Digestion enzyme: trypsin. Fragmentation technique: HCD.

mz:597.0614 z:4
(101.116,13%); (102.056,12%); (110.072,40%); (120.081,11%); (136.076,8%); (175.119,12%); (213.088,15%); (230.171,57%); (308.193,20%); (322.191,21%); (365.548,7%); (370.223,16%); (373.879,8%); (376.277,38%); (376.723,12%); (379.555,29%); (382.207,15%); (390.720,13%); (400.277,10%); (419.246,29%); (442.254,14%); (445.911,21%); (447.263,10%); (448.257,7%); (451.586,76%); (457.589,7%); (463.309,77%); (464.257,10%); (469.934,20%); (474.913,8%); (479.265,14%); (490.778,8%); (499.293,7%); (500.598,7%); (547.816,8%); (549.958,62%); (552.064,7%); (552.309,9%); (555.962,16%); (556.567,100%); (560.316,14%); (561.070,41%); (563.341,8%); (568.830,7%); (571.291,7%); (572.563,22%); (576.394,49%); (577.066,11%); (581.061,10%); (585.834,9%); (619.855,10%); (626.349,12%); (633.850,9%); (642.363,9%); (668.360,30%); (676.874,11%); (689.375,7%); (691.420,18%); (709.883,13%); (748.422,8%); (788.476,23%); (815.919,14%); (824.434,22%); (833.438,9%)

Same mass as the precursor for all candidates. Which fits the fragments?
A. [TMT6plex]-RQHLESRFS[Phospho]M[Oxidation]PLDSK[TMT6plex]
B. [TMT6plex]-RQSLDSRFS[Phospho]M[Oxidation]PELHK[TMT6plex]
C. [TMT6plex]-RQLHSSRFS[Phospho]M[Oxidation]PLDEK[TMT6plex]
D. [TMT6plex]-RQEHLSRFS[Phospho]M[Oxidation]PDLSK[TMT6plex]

Option D, [TMT6plex]-RQEHLSRFS[Phospho]M[Oxidation]PDLSK[TMT6plex].

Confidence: confident
Fragment assignments: {"102.056": "immonium E", "110.072": "immonium H", "120.081": "immonium F", "230.171": "intact tag", "322.191": "b3++", "376.277": "y1", "379.555": "b7+++", "382.207": "b4-NH3++", "390.720": "b4++", "447.263": "b5++", "463.309": "y2", "490.778": "b6++", "560.316": "b7-NH3++", "568.830": "b7++", "572.563": "precursor-H3PO4++++", "576.394": "y3", "581.061": "precursor-CH4SO++++", "626.349": "b3-NH3", "633.850": "b8-NH3++", "642.363": "b8++", "676.874": "b9-H3PO4++", "691.420": "y4", "788.476": "y5"}